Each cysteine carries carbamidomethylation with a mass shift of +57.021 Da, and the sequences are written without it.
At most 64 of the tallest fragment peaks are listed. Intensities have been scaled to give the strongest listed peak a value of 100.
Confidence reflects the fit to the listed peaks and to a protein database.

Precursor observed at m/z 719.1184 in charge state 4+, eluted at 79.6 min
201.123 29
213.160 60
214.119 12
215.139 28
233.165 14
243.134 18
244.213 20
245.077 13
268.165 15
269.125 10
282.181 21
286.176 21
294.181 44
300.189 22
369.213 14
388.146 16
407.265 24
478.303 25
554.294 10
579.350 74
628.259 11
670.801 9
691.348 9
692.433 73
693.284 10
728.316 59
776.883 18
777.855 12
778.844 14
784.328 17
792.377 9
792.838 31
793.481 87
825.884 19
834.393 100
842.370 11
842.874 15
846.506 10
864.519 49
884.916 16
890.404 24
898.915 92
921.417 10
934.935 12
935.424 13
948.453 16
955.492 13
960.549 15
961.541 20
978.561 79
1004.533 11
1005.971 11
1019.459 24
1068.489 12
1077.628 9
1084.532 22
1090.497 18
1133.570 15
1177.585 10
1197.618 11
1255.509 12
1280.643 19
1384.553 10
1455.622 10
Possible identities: {"LVSLGPHYHEFTGNDEVNATITALFK": 0.99}
Formula: C131H197N33O40
Theoretical neutral mass: 2872.4396 Da
Share of listed intensity explained: 69%
Cleavages seen: 17 of 25
Matched peaks:
int SL 201.12
b2 213.16
int VN 214.12
int TI 215.14
int DE 245.08
int LGP 268.17
b3-H2O 282.18
int ATI 286.18
y2 294.18
b3 300.19
int TGND 388.15
y3 407.27
y4 478.30
y5 579.35
b12++ 691.35
y6 692.43
b14++ 776.88
y7 793.48
b15-NH3++ 825.88
b15++ 834.39
y8-H2O 846.51
y8 864.52
b16-NH3++ 890.40
b16++ 898.92
b17++ 948.45
y9-H2O 960.55
y9-NH3 961.54
y9 978.56
b9 1004.53
y10 1077.63
b10 1133.57
b11 1280.64

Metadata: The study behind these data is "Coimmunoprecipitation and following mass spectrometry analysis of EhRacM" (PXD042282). Sample organism: Entamoeba histolytica HM-1:IMSS. Sample conditions: strain: HM-1:IMSS; material: trophozoites; genotype: empty vector (pEhEx-HA mock); treatment: DSP crosslinking; medium: BIS medium; extract: anti-HA co-immunoprecipitation eluate. The protease here was trypsin. Measurements were performed with Orbitrap Fusion Lumos as the instrument.